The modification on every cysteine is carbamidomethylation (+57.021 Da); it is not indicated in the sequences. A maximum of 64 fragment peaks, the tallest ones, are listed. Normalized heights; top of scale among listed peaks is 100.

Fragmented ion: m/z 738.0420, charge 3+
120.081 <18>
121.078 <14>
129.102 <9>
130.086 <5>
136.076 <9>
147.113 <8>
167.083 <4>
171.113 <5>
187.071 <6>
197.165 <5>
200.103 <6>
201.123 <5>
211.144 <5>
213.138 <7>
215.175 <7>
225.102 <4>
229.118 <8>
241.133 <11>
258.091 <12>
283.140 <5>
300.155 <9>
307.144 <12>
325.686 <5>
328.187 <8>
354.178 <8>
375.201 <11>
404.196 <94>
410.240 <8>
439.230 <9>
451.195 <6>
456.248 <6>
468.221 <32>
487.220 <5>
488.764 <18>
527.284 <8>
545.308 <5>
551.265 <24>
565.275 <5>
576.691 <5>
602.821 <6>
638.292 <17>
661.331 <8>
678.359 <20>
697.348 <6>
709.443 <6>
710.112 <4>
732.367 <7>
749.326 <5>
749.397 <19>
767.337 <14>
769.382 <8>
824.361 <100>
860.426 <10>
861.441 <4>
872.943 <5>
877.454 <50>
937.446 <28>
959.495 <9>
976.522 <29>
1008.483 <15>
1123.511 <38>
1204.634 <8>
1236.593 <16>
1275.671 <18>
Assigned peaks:
ion	m/z
y1 +K	147.113
y2 +C	307.144
y3 +P	404.196
y4 +F	551.265
y5 +S	638.292
y6 +E	767.337
y7 +G	824.361
y8 +L	937.446
y9 +A	1008.483
y10 +D	1123.511
y11 +L	1236.593
y13^2+ +QV	732.367
b3 +GPQ	283.140
b4 +A	354.178
b5 +N	468.221
b6 +P	565.275
b7 +L	678.359
b8 +A	749.397
b9 +Q	877.454
b10 +V	976.522
b12 +LD	1204.634
b13 +A	1275.671
y1-18	129.102
y1-17	130.086
y6-18	749.326
b5-17	451.195
b7-17	661.331
b9-17	860.426
b10-17	959.495
int. LG	171.113
int. DA	187.071
int. QA	200.103
int. LD-28	201.123
int. PL	211.144
int. LD	229.118
int. PC	258.091
int. LDA	300.155
int. VLD	328.187
int. PLAQ	410.240
int. QVLD	456.248
F immonium	120.081
b9-17 M+1	861.441
Likeliest peptide: GPQANPLAQVLDALGESFPCK
Est. probability: 98%
Lower-ranked matches: none found
PTMs: only the fixed ones
Formula: C97H154N26O31S
Calculated mass: 2211.0994 Da
Precursor error: +2.2 ppm
Matched intensity: 82%
Backbone bonds with an ion: 18 of 20
Precursor neutral mass: 2211.104 Da

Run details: This sample is of Arabidopsis thaliana origin. Experimental condition: material: aerial parts; treatment: wind 4 m/s for 5 min; genotype: MKK1-TurboID transgenic. The instrument in this experiment was Orbitrap Fusion Lumos.